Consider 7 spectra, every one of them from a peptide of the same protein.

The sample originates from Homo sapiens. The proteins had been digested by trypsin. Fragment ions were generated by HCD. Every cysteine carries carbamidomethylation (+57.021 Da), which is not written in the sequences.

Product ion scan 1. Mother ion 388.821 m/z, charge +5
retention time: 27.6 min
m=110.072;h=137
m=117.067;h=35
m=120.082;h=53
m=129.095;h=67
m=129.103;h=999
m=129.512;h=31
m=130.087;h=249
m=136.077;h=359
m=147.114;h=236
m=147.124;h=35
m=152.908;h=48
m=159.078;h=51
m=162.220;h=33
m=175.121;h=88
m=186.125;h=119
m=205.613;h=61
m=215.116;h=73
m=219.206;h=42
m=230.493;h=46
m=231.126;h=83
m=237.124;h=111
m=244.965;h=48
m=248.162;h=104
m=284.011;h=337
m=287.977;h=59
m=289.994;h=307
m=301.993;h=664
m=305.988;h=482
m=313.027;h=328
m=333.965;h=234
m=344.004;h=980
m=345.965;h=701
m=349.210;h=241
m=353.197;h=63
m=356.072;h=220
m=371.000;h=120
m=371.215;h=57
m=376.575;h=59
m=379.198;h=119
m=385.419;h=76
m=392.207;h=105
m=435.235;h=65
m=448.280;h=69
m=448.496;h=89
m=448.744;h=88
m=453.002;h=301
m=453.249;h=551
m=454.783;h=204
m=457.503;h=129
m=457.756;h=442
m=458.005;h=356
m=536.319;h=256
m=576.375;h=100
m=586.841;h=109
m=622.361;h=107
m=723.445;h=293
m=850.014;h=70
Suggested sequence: LGSKHSSATYGKFKVTTK 99%
Annotation: imm(H) (110.072) | imm(F) (120.082) | y1-H2O (129.103) | y1-NH3 (130.087) | imm(Y) (136.077) | y1 (147.114) | y2 (248.162) | y3 (349.210) | int. SKH (353.197) | p-NH3⁵⁺ (385.419) | y4 (448.280) | y8²⁺ (454.783) | y9²⁺ (536.319) | y5 (576.375) | y10²⁺ (586.841) | y11²⁺ (622.361) | y6 (723.445)

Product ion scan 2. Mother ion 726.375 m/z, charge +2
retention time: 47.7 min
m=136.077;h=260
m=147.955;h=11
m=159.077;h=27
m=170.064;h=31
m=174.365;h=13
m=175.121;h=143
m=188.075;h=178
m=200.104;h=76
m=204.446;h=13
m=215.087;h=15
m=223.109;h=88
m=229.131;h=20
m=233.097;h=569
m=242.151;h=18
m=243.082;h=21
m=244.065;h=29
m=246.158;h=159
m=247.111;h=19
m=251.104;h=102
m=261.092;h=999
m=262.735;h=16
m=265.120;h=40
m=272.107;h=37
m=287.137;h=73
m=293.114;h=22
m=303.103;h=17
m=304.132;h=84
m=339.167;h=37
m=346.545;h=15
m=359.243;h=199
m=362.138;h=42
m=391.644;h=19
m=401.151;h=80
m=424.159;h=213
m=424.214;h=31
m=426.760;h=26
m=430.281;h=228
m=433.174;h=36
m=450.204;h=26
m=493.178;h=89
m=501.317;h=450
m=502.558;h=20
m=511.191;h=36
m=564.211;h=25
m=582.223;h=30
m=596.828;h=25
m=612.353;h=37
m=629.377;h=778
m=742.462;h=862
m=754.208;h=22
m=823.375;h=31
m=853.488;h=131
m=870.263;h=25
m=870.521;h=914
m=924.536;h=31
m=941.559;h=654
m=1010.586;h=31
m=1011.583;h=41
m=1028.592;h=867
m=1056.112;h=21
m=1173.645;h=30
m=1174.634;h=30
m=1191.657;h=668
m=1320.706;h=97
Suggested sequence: MEYSAQLQAALAR 99%
Annotation: imm(Y) (136.077) | int. SA (159.077) | y1 (175.121) | int. AQ (200.104) | int. YS-CO (223.109) | y2-NH3 (229.131) | a2 (233.097) | int. QL (242.151) | b2-H2O (243.082) | y2 (246.158) | int. YS (251.104) | b2 (261.092) | int. EY-CO (265.120) | int. SAQ (287.137) | int. EY (293.114) | y3 (359.243) | b3 (424.159) | y4 (430.281) | int. YSAQ (450.204) | b4-H2O (493.178) | y5 (501.317) | b4 (511.191) | b5-H2O (564.211) | b5 (582.223) | y6-NH3 (612.353) | y6 (629.377) | y7 (742.462) | b7 (823.375) | y8-NH3 (853.488) | y8 (870.521) | y9-NH3 (924.536) | y9 (941.559) | y10-H2O (1010.586) | y10 (1028.592) | y11-H2O (1173.645) | y11-NH3 (1174.634) | y11 (1191.657) | y12 (1320.706)

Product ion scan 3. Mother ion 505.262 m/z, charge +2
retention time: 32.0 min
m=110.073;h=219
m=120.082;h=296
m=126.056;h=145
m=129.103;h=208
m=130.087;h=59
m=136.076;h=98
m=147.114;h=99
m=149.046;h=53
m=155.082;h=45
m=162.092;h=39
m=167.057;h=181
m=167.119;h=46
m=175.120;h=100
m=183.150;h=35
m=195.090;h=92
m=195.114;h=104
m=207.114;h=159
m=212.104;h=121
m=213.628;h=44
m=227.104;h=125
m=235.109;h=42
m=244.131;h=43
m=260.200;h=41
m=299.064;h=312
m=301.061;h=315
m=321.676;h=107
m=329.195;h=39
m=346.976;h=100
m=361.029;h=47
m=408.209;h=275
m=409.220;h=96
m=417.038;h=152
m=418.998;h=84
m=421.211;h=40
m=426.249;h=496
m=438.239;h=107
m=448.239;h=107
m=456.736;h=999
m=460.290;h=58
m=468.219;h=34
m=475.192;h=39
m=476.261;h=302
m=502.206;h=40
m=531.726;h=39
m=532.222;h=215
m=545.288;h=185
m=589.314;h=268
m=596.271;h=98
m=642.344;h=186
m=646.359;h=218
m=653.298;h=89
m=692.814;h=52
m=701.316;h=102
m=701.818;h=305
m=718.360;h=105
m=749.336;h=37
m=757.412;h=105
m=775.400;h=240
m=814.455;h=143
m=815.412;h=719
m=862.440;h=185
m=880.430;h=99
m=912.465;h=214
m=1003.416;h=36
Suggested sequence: PPPEYPGPR 99%
Annotation: imm(Y) (136.076) | a2 (167.119) | y1 (175.120) | b2 (195.114) | y4²⁺ (213.628) | y3 (329.195) | y7²⁺ (408.209) | y4-NH3 (409.220) | b4 (421.211) | y4 (426.249) | y8²⁺ (456.736) | y5 (589.314) | y6 (718.360) | y7 (815.412) | y8 (912.465)

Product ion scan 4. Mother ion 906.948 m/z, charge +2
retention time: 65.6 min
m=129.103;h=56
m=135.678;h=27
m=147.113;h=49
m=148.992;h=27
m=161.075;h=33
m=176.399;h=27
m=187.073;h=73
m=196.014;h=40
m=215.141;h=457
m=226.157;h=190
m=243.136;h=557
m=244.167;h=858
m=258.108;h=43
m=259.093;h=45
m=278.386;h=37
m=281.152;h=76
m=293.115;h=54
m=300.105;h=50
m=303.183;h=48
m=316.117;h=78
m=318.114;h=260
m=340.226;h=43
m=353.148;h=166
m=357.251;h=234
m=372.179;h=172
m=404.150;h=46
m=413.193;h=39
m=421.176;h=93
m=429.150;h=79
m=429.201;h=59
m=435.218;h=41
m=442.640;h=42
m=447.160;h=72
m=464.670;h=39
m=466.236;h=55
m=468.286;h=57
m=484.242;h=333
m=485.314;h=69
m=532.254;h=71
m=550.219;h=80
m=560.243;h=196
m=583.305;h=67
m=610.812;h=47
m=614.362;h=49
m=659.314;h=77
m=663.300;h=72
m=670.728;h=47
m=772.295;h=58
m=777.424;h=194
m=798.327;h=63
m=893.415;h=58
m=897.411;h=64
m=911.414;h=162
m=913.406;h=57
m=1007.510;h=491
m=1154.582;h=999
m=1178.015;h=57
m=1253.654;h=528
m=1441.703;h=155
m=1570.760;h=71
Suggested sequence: LEEGMVFTEYEQIPK 99%
Annotation: y1-H2O (129.103) | y1 (147.113) | int. EG (187.073) | a2 (215.141) | y2-H2O (226.157) | b2 (243.136) | y2 (244.167) | int. EQ (258.108) | int. EE (259.093) | int. EY (293.115) | int. EGM-H2O (300.105) | int. EEG (316.117) | int. EGM (318.114) | y3-NH3 (340.226) | y3 (357.251) | b3 (372.179) | int. YEQ (421.176) | b4 (429.201) | int. EEGM (447.160) | y4-NH3 (468.286) | y4 (485.314) | int. EYEQ (550.219) | b5 (560.243) | y5 (614.362) | b6 (659.314) | y6 (777.424) | y8 (1007.510) | y9 (1154.582) | y10 (1253.654) | y12 (1441.703) | y13 (1570.760)

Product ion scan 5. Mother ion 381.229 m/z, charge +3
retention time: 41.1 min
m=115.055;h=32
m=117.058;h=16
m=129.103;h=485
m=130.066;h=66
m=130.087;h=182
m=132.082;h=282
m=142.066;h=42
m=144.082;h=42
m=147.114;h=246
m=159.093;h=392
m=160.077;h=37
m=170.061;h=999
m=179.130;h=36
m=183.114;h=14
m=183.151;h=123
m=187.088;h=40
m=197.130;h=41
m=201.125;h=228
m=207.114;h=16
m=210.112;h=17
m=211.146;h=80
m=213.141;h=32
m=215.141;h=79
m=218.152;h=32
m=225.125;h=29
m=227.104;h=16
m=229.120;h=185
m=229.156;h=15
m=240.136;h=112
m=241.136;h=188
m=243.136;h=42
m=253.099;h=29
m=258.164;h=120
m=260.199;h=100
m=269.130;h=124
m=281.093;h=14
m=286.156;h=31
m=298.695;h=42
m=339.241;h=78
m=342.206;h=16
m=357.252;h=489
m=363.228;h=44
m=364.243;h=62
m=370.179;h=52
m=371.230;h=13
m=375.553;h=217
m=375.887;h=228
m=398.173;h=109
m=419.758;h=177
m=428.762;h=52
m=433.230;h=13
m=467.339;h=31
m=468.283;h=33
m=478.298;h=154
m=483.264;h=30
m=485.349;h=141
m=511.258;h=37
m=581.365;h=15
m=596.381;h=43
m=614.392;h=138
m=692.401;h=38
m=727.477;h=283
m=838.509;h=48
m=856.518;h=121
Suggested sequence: WVELEKPLK 99%
Annotation: y1-H2O (129.103) | y1-NH3 (130.087) | y1 (147.114) | imm(W) (159.093) | y3²⁺ (179.130) | int. PL-CO (183.151) | int. VE-CO (201.125) | int. PL (211.146) | int. EL-CO (215.141) | int. EL-H2O (225.125) | int. VE (229.120) | int. EL (243.136) | a2 (258.164) | y2 (260.199) | b2 (286.156) | y5-H2O²⁺ (298.695) | y3-H2O (339.241) | int. VEL (342.206) | y3 (357.252) | y6²⁺ (364.243) | int. LEK (371.230) | p-NH3³⁺ (375.553) | p-NH3³⁺ isotope (375.887) | y7-H2O²⁺ (419.758) | y7²⁺ (428.762) | b7-NH3²⁺ (433.230) | y4-H2O (467.339) | int. LEKP (468.283) | y8²⁺ (478.298) | y4 (485.349) | y5-H2O (596.381) | y5 (614.392) | y6 (727.477) | y7-H2O (838.509) | y7 (856.518)

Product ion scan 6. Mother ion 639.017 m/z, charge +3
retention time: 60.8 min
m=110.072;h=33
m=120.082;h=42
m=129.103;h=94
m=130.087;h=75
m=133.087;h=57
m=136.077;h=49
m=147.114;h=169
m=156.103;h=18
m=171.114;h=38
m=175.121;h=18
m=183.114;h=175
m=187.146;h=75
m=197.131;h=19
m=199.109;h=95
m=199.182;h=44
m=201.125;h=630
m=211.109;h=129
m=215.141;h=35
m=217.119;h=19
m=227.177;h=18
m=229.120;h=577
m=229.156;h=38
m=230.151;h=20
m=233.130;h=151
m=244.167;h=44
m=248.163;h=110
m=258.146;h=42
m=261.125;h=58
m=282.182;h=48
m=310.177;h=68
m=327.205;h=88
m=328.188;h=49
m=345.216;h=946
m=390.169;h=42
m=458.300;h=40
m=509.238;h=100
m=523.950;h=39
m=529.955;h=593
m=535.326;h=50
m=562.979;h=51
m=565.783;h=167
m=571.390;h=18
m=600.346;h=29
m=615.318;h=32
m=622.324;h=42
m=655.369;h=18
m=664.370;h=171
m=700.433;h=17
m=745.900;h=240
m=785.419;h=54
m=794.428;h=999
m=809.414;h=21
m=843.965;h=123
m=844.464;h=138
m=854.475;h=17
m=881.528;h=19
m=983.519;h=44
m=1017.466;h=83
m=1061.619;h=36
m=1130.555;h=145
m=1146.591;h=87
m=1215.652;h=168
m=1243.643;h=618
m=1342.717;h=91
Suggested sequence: EVVPYEENRVELIPTK 99%
Annotation: y1-H2O (129.103) | y1-NH3 (130.087) | imm(Y) (136.077) | y1 (147.114) | int. PT-CO (171.114) | int. VP (197.131) | int. PT (199.109) | int. LI-CO (199.182) | a2 (201.125) | b2-H2O (211.109) | int. LI (227.177) | b2 (229.120) | y2-H2O (230.151) | int. PY-CO (233.130) | y2 (248.163) | int. PY (261.125) | b3-H2O (310.177) | y3-H2O (327.205) | b3 (328.188) | y3 (345.216) | int. PYE (390.169) | y4 (458.300) | y13³⁺ (529.955) | y9²⁺ (535.326) | y14³⁺ (562.979) | y5 (571.390) | y11-H2O²⁺ (655.369) | y11²⁺ (664.370) | y6 (700.433) | y12²⁺ (745.900) | y13-H2O²⁺ (785.419) | y13²⁺ (794.428) | y14²⁺ (843.965) | y14²⁺ isotope (844.464)

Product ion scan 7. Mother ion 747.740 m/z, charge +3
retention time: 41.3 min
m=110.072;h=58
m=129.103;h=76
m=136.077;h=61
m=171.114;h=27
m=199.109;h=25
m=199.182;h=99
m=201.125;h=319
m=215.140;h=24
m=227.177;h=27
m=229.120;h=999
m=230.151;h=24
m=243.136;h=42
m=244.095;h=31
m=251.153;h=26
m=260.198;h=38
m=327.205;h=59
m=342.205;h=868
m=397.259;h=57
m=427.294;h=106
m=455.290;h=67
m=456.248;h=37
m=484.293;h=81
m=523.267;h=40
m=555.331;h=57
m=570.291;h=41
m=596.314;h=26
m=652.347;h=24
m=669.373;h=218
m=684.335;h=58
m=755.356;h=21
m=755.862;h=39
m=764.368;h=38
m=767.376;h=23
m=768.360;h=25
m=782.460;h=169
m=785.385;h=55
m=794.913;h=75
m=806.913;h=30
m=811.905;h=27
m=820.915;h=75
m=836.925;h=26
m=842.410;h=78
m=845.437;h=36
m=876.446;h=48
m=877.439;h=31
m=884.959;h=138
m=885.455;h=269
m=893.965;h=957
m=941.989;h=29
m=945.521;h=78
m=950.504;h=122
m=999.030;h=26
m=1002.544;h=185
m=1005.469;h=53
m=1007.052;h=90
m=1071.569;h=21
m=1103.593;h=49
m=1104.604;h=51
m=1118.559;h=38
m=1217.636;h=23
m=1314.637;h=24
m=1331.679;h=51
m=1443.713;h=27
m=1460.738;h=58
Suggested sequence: VELIPTKENNTGYINASHIK 99%
Annotation: imm(H) (110.072) | y1-H2O (129.103) | imm(Y) (136.077) | int. PT-CO (171.114) | int. PT (199.109) | int. LI-CO (199.182) | a2 (201.125) | int. EL-CO (215.140) | int. LI (227.177) | b2 (229.120) | int. TK (230.151) | int. EL (243.136) | int. EN (244.095) | int. HI (251.153) | y2 (260.198) | int. PTK (327.205) | b3 (342.205) | y3 (397.259) | a4 (427.294) | b4 (455.290) | int. PTKE (456.248) | y4 (484.293) | y5 (555.331) | int. PTKEN (570.291) | y6-NH3 (652.347) | y6 (669.373) | int. PTKENN (684.335) | y7 (782.460) | y14²⁺ (794.913) | y15-NH3²⁺ (836.925) | y15²⁺ (845.437) | y16-H2O²⁺ (884.959) | y16-NH3²⁺ (885.455) | y16²⁺ (893.965) | y17-NH3²⁺ (941.989) | y8 (945.521) | y17²⁺ (950.504) | y9 (1002.544) | y18²⁺ (1007.052) | y19²⁺ (1071.569) | y10 (1103.593) | y10 isotope (1104.604) | y11 (1217.636) | y12 (1331.679)

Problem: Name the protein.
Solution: Tyrosine-protein phosphatase non-receptor type 14 (PTPN14, Q15678).

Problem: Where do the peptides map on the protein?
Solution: WVELEKPLK (75-83), MEYSAQLQAALAR (731-743), PPPEYPGPR (748-756), LEEGMVFTEYEQIPK (904-918), EVVPYEENRVELIPTK (941-956), VELIPTKENNTGYINASHIK (950-969), LGSKHSSATYGKFKVTTK (1026-1043).

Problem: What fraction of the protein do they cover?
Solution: 93 of the 1187 residues, or 8%.